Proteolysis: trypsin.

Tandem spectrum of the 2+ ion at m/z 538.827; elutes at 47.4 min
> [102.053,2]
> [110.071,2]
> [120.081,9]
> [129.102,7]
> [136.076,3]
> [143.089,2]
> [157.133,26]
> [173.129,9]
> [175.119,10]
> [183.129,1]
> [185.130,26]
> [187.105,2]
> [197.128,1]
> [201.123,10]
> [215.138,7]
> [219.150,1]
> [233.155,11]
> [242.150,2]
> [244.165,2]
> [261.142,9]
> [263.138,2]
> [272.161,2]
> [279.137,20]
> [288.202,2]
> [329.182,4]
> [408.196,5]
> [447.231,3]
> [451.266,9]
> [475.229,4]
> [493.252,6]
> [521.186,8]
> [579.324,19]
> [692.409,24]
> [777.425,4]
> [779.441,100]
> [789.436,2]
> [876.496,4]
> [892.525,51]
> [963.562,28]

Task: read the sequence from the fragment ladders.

The neutral mass is 1075.639 Da for the 2+ precursor at m/z 538.827.

Reading the y ions from the C-terminus, with water plus a proton (19.018) as the start:
y1 175.119: +156.101 = R
y2 288.202: +113.083 = L/I
y3 451.266: +163.064 = Y
y4 579.324: +128.058 = Q
y5 692.409: +113.085 = L/I
y6 779.441: +87.032 = S
y7 892.525: +113.084 = L/I
y8 963.562: +71.037 = A
What remains between the final y ion and the whole peptide (MH+)? 113.08 = L/I

Peptide matched to the spectrum: LAISLQYLR, computed mass 1075.639 Da. Telling L from I takes more than these masses.

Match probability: 99%
Peak labels: 779.44 (y6); 892.53 (y7); 963.56 (y8); 185.13 (b2); 157.13 (a2); 692.41 (y5); 579.32 (y4); 175.12 (y1); 201.12 (int IS); 173.13 (int IS-CO); 451.27 (y3); 329.18 (int SLQ); 136.08 (imm(Y)); 288.20 (y2); 272.16 (int AIS); 242.15 (int LQ)